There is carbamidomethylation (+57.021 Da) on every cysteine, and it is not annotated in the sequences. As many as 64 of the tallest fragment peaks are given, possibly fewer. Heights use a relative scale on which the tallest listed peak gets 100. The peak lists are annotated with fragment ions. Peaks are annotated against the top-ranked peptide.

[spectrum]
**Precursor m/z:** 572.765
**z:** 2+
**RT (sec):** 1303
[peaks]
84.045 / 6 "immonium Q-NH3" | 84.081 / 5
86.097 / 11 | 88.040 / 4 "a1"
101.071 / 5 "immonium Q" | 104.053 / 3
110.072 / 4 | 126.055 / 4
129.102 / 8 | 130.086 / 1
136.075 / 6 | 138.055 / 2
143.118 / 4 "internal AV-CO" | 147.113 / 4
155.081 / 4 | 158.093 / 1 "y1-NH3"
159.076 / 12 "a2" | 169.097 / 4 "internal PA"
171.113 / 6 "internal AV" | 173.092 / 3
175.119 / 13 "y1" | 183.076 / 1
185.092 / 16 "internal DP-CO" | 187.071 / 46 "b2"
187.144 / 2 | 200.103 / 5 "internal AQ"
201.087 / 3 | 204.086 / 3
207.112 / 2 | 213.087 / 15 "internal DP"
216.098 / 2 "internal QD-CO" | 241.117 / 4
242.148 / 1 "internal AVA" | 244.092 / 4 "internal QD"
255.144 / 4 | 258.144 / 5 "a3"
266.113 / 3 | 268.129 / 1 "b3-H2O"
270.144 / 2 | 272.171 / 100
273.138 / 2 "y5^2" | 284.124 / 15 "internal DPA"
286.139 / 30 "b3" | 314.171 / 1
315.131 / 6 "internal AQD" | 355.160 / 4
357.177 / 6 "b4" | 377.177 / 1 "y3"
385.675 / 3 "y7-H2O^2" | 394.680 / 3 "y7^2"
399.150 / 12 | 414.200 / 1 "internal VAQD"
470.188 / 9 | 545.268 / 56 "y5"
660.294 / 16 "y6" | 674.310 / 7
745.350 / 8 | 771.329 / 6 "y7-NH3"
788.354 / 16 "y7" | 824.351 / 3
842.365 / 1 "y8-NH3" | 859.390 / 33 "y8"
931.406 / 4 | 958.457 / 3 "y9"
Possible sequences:
1) DAVAQDPASDR, 99%
PTMs: none; Elemental formula: C45H73N15O20; Monoisotopic mass: 1143.5156 Da; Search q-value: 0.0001; From protein: non-specific serine/threonine protein kinase (GL50803_0017566, A8BU43); Protein's organism: Giardia intestinalis; Order not fixed by the main ion series: D1-A2, P7-A8, S9-D10

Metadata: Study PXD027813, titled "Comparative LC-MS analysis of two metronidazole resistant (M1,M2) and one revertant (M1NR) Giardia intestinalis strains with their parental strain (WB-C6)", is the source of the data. The sample was sourced from Giardia lamblia ATCC 50803. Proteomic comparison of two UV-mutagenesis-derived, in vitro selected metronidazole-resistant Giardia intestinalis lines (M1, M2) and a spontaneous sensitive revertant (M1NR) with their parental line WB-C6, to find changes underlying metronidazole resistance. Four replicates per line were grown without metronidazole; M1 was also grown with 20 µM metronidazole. Experimental condition: material: trophozoite cells; medium: TYI-S-33; strain: WB-C6; genotype: parental, metronidazole sensitive. The protease used was trypsin. These are HCD spectra acquired on Q Exactive Plus.